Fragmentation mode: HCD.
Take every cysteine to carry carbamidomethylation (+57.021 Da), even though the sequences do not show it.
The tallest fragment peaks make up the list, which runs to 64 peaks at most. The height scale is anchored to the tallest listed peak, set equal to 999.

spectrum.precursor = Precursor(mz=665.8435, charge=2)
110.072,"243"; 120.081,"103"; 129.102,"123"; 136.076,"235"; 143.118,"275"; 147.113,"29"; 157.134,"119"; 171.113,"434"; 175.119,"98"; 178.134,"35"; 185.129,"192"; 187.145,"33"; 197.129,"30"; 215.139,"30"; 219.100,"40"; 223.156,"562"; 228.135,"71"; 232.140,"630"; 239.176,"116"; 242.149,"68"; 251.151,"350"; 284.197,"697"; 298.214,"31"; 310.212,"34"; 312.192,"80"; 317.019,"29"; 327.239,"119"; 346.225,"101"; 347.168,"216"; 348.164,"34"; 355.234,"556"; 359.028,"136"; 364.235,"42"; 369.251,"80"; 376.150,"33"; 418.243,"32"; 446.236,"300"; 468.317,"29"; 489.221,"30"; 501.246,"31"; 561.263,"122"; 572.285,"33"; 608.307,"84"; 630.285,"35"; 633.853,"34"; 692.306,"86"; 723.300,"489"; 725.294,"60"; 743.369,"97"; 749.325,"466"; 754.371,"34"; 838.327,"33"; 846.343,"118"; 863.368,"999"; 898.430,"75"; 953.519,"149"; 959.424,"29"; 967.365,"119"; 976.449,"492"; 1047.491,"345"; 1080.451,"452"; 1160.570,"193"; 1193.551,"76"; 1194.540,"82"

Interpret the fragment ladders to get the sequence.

Precursor m/z 665.8435, charge 2+, neutral mass 1329.672 Da.

With water plus a proton (19.018) as the starting point, the y ladder from the C-terminus reads:
y1 175.119: +156.101 = R
y2 232.140: +57.021 = G
y3 347.168: +115.028 = a mass that would fit D
y4 446.236: +99.068 = V
y5 561.263: +115.027 = D
y6 692.306: +131.043 = M
y7 749.325: +57.019 = G
y8 863.368: +114.043 = N
y9 976.449: +113.081 = L/I
y10 1047.491: +71.042 = A
y11 1160.570: +113.079 = L/I
Whole peptide (MH+) minus the last y ion: 170.11 = possibly A + V, or G + L/I (order not shown)

For the b series, read from the N-terminus and start from a proton (1.007):
b2 171.113: +170.106 = possibly A + V, or G + L/I (order not shown)
b3 284.197: +113.084 = L/I
b4 355.234: +71.037 = A
b5 468.317: +113.083 = L/I

From these steps alone: <170.106>LALNGMDV<115.028>GR. Leu and Ile weigh the same, so both are written L.

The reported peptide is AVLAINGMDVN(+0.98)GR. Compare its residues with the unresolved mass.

170.106 = AV (calculated 170.106)
115.028 = N(+0.98) (calculated 115.027)
The whole peptide comes to 1329.671 Da, against 1329.672 measured.

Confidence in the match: 99%
Marked peaks:
- a2, 143.118
- internal-LA-CO, 157.134
- b2, 171.113
- y1, 175.119
- internal-LA, 185.129
- internal-IN, 228.135
- y2, 232.140
- b3, 284.197
- internal-LAI, 298.214
- a4, 327.239
- y3, 347.168
- b4, 355.234
- y4, 446.236
- b5, 468.317
- y5, 561.263
- y6, 692.306
- y7, 749.325
- y8-NH3, 846.343
- y8, 863.368
- y9-NH3, 959.424
- y9, 976.449
- y10, 1047.491
- y11, 1160.570